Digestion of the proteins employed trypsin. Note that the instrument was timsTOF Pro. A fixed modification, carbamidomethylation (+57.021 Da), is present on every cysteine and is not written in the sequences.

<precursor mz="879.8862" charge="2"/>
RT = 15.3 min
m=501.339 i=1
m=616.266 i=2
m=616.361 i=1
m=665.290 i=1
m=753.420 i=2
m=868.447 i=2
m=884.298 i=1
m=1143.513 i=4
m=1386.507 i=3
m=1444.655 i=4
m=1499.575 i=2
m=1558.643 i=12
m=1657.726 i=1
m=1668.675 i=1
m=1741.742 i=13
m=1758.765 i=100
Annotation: 501.339 y4, 616.361 y5 +D, 753.420 y6 +H, 868.447 y7 +D, 1143.513 y9 +CD, 665.290 y10^2 +W, 1558.643 y12 +DN, 1657.726 y13 +V, 616.266 b5, 1386.507 b11, 1499.575 b12 +I, 1758.765 prec
Likeliest peptide: TVDNWCDDHDQILK (confidence 99%)
Mods: only the fixed ones
Formula: C74H111N21O27S
Calculated monoisotopic mass: 1757.7679 Da
Mass error: -5.7 ppm
Measured neutral mass: 1757.758 Da